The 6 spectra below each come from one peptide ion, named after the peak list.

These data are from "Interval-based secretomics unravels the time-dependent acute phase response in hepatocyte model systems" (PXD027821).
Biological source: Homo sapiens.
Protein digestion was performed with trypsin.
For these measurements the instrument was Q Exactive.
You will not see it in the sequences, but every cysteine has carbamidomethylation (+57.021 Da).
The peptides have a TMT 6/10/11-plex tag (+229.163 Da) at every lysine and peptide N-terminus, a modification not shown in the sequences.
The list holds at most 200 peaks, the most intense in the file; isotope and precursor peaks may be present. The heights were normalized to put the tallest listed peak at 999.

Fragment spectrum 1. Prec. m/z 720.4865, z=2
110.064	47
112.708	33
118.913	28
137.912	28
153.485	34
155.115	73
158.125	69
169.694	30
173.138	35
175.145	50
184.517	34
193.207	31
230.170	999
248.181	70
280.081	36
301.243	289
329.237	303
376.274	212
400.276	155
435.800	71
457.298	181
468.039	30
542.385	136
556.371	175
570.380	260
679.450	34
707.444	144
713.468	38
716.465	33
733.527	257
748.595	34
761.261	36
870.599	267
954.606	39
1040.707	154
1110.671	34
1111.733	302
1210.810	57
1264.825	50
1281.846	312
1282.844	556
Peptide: VAGIHKK
Confidence: confident
Other candidates: none
Backbone bonds with an ion: 6 of 6
Peak identities:
whole tag: 230.170
a1+: 301.243
b1+: 329.237
y1+: 376.274
b2+: 400.276
b3+: 457.298
a4+: 542.385
y6++: 556.371
b4+: 570.380
b5+: 707.444
y2+: 733.527
y3+: 870.599
y5+: 1040.707
y6+: 1111.733

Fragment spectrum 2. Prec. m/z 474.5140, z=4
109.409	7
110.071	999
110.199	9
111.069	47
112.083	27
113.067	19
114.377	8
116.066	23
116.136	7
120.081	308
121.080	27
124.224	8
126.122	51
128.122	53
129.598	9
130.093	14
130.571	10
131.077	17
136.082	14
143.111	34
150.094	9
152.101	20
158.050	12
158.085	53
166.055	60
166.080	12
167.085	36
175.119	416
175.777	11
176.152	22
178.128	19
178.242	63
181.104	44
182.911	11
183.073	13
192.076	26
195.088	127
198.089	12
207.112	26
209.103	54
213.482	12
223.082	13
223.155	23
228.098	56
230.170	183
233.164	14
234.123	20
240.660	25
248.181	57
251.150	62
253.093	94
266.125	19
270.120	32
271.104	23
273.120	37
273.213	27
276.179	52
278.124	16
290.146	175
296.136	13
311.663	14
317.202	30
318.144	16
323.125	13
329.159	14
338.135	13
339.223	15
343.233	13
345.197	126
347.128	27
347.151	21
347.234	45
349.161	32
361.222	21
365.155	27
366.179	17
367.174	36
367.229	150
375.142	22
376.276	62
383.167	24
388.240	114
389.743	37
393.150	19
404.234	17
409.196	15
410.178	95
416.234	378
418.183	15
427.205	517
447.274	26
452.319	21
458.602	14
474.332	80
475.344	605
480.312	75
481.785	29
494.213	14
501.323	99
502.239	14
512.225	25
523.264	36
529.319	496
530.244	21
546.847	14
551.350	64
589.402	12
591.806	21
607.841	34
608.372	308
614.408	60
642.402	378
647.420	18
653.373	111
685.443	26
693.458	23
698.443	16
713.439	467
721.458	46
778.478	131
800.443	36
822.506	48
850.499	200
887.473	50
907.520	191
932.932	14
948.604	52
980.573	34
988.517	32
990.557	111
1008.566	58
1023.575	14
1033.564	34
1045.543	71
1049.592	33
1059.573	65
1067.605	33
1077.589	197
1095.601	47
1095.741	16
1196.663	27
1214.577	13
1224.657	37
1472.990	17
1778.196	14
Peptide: DALLAHGTSFLLHDR
Confidence: confident
Other candidates: none
Backbone bonds with an ion: 13 of 14
Peak identities:
H immonium: 110.071
F immonium: 120.081
tag reporter: 126.122
tag reporter: 128.122
y1+: 175.119
int HG: 195.088
int AH: 209.103
int LH-CO: 223.155
whole tag: 230.170
int LH: 251.150
int HD: 253.093
int AHG: 266.125
y2-NH3+: 273.120
int HGT-H2O: 278.124
y2+: 290.146
int HGT: 296.136
a1+: 317.202
b1+: 345.197
int LHD: 366.179
int AHGT: 367.174
int HGTS: 383.167
a2+: 388.240
y3-H2O+: 409.196
y3-NH3+: 410.178
b2+: 416.234
y3+: 427.205
a3+: 501.323
y4-NH3+: 523.264
b3+: 529.319
y10++: 591.806
a4+: 614.408
b4+: 642.402
y5+: 653.373
a5+: 685.443
b5+: 713.439
y6+: 800.443
a6+: 822.506
b6+: 850.499
y7+: 887.473
b7+: 907.520
a8+: 980.573
y8+: 988.517
b8-H2O+: 990.557
b8+: 1008.566
y9+: 1045.543
a9+: 1067.605
b9-H2O+: 1077.589
b9+: 1095.601
b10-H2O+: 1224.657

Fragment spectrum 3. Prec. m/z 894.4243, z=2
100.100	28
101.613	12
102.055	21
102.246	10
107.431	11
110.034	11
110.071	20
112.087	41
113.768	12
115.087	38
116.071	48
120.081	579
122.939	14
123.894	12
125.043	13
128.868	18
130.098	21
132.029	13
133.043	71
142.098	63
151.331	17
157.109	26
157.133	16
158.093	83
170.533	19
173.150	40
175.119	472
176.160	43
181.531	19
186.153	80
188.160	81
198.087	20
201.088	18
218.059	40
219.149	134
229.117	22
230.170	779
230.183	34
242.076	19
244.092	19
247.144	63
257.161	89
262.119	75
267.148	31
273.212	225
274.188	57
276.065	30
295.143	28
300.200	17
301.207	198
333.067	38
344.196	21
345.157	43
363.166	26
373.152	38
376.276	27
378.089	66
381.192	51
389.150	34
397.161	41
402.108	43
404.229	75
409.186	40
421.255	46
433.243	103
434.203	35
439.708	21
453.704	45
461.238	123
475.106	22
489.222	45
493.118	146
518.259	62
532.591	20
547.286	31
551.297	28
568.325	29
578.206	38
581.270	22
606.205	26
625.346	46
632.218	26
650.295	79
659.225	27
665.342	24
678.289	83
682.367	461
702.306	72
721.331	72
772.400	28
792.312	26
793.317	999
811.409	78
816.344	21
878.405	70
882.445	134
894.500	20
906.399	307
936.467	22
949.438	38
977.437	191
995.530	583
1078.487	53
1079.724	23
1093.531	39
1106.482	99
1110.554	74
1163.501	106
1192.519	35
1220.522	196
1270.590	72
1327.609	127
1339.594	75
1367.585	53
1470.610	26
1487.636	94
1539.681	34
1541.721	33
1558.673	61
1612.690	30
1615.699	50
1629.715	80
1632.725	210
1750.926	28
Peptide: ACGCDLAEGGFFVR
Confidence: confident
Other candidates: none
Backbone bonds with an ion: 13 of 13
Peak identities:
E immonium: 102.055
R-NH3 immonium: 112.087
F immonium: 120.081
C(cam) immonium: 133.043
y1-H2O+: 157.109
y1-NH3+: 158.093
y1+: 175.119
int AE: 201.088
int CG: 218.059
int FV-CO: 219.149
int DL: 229.117
whole tag: 230.170
int EGG: 244.092
int FV: 247.144
y2-NH3+: 257.161
int GGF: 262.119
int FF-CO: 267.148
a1+: 273.212
y2+: 274.188
int CD: 276.065
int FF: 295.143
b1+: 301.207
int CGC: 378.089
int CDL: 389.150
y3-NH3+: 404.229
int GGFF: 409.186
y3+: 421.255
a2+: 433.243
b2+: 461.238
int CGCD: 493.118
b3+: 518.259
y4-NH3+: 551.297
y4+: 568.325
y5+: 625.346
a4+: 650.295
y6-NH3+: 665.342
b4+: 678.289
y6+: 682.367
b5+: 793.317
y7+: 811.409
a6+: 878.405
y8+: 882.445
b6+: 906.399
a7+: 949.438
b7+: 977.437
y9+: 995.530
a8+: 1078.487
y10-NH3+: 1093.531
b8+: 1106.482
y10+: 1110.554
b9+: 1163.501
b10+: 1220.522
y11+: 1270.590
y12+: 1327.609
a11+: 1339.594
b11+: 1367.585
y13-NH3+: 1470.610
y13+: 1487.636

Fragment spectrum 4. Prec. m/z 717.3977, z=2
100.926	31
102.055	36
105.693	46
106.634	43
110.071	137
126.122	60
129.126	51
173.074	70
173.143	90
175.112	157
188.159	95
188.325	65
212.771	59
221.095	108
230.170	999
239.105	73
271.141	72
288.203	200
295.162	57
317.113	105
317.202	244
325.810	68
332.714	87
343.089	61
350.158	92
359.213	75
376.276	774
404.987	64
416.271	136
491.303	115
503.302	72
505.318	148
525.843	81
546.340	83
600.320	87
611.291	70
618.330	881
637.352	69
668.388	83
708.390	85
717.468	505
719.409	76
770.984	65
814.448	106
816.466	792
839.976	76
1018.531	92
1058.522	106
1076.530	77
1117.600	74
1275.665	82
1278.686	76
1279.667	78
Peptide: SVSDPVEDK
Confidence: confident
Other candidates: none
Backbone bonds with an ion: 8 of 8
Peak identities:
E immonium: 102.055
tag reporter: 126.122
tag reporter: 129.126
whole tag: 230.170
b1+: 317.202
y1+: 376.276
b2+: 416.271
y2+: 491.303
b3+: 503.302
b4-H2O+: 600.320
b4+: 618.330
parent-H2O++: 708.390
y4+: 719.409
b6+: 814.448
y5+: 816.466
y7+: 1018.531
b8+: 1058.522
y8+: 1117.600

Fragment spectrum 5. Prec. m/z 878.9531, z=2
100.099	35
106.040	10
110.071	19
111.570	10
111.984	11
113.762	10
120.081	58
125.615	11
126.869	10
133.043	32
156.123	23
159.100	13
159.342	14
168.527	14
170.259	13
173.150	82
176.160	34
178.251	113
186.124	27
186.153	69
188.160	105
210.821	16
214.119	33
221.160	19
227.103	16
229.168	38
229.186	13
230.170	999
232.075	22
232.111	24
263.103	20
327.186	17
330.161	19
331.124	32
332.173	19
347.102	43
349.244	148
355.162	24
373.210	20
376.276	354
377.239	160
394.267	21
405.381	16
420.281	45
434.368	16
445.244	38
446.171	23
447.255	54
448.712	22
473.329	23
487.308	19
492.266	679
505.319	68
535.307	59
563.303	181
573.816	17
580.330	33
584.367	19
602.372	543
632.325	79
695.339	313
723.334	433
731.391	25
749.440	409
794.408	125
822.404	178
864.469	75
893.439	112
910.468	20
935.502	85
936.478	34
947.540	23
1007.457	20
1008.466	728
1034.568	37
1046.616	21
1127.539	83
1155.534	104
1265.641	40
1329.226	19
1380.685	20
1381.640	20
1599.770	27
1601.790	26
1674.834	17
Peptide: FDACVADFPEK
Confidence: confident
Other candidates: none
Backbone bonds with an ion: 10 of 10
Peak identities:
F immonium: 120.081
C(cam) immonium: 133.043
int PE: 227.103
whole tag: 230.170
int AC: 232.075
int DF: 263.103
int DAC: 347.102
a1+: 349.244
y1+: 376.276
b1+: 377.239
int DACV: 446.171
y2-H2O+: 487.308
b2+: 492.266
y2+: 505.319
a3+: 535.307
b3+: 563.303
y3+: 602.372
a4+: 695.339
b4+: 723.334
y4+: 749.440
a5+: 794.408
b5+: 822.404
y5+: 864.469
b6+: 893.439
y6+: 935.502
b7+: 1008.466
y7+: 1034.568
a8+: 1127.539
b8+: 1155.534
y9+: 1265.641
b10+: 1381.640

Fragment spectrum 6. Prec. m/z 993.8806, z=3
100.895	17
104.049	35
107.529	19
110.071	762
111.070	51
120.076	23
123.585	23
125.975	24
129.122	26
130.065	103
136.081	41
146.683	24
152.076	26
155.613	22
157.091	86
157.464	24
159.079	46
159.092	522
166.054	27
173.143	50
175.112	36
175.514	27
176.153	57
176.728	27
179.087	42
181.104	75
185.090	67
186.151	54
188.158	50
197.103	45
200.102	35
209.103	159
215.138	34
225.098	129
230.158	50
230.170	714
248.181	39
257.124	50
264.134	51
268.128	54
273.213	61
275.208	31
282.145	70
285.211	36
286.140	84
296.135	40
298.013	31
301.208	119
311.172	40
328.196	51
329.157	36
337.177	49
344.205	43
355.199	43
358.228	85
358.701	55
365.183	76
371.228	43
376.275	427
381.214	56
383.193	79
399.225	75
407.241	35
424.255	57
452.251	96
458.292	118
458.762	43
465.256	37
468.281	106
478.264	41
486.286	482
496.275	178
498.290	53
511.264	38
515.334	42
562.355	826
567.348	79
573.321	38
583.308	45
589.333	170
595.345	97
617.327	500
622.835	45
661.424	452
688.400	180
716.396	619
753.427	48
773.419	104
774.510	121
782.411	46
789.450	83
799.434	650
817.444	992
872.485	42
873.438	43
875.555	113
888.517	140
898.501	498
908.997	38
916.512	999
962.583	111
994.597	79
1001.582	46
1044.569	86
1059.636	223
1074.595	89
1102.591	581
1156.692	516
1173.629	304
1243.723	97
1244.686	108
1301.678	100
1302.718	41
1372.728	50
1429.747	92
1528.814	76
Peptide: AGQMVTVWAAGAGVAHSPPSTLVWK
Confidence: confident
Other candidates: none
Backbone bonds with an ion: 22 of 24
Peak identities:
H immonium: 110.071
W immonium: 159.092
int HS-CO: 197.103
int AAG: 200.102
int AH: 209.103
int TL: 215.138
int HS: 225.098
whole tag: 230.170
int AGAG: 257.124
int SPP-H2O: 264.134
int PST-H2O: 268.128
a1+: 273.213
int SPP: 282.145
int PST: 286.140
int AHS: 296.135
b1+: 301.208
b2+: 358.228
y1+: 376.275
int PPST: 383.193
int PSTL: 399.225
a3+: 458.292
b3-H2O+: 468.281
b3+: 486.286
int PPSTL: 496.275
int PSTLV: 498.290
y2+: 562.355
a4+: 589.333
int PPSTLV: 595.345
b4+: 617.327
y3+: 661.424
a5+: 688.400
b5+: 716.396
y4+: 774.510
a6+: 789.450
b6-H2O+: 799.434
b6+: 817.444
y5+: 875.555
a7+: 888.517
b7-H2O+: 898.501
b7+: 916.512
y6+: 962.583
y7+: 1059.636
a8+: 1074.595
b8+: 1102.591
y8+: 1156.692
b9+: 1173.629
y9+: 1243.723
b11+: 1301.678
b12+: 1372.728
b13+: 1429.747
b14+: 1528.814